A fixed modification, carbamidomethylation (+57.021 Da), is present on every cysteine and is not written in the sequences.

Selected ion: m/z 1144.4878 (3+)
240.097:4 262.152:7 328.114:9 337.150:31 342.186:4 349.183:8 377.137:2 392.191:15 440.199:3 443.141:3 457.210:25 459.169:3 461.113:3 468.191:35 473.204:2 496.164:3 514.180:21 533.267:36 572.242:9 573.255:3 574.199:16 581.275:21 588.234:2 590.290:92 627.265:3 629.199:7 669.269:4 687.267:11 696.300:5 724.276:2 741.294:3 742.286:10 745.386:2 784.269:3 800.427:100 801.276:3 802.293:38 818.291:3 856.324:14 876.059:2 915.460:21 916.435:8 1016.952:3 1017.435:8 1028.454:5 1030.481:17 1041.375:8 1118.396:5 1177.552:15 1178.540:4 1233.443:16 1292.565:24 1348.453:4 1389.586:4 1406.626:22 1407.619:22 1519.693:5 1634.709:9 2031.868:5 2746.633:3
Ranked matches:
1. QQPMLDDDDLIDPDDADLNDFDDPLGPSSSR, highly likely
PTMs: none
Formula: C142H215N37O60S
Precursor error: -6.3 ppm
Explained intensity: 76%
Cleavages seen: 13 of 30
From protein: Protein YIP (SMACR_00982, A0A8S8ZHH6)
Peak identities:
- b2-NH3, 240.10
- y2, 262.15
- DPD internal, 328.11
- b3-NH3, 337.15
- PML internal, 342.19
- y3, 349.18
- DPDD internal, 443.14
- PMLD internal, 457.21
- LDDD internal, 459.17
- DDDD internal, 461.11
- b4-NH3, 468.19
- PDDAD internal, 514.18
- y5, 533.27
- PMLDD internal, 572.24
- y6-NH3, 573.26
- b5-NH3, 581.28
- y6, 590.29
- PDDADL internal, 627.27
- PMLDDD internal, 687.27
- b6-NH3, 696.30
- y8, 800.43
- y9, 915.46
- y19²⁺, 1016.95
- y10, 1030.48
- b9-NH3, 1041.38
- y11, 1177.55
- y22-H2O²⁺, 1178.54
- y12, 1292.57
- y13-NH3, 1389.59
- y13, 1406.63
- y13 13C, 1407.62
- y14, 1519.69
- y15, 1634.71

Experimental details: The sample under study is from Sordaria macrospora. The digestion used trypsin.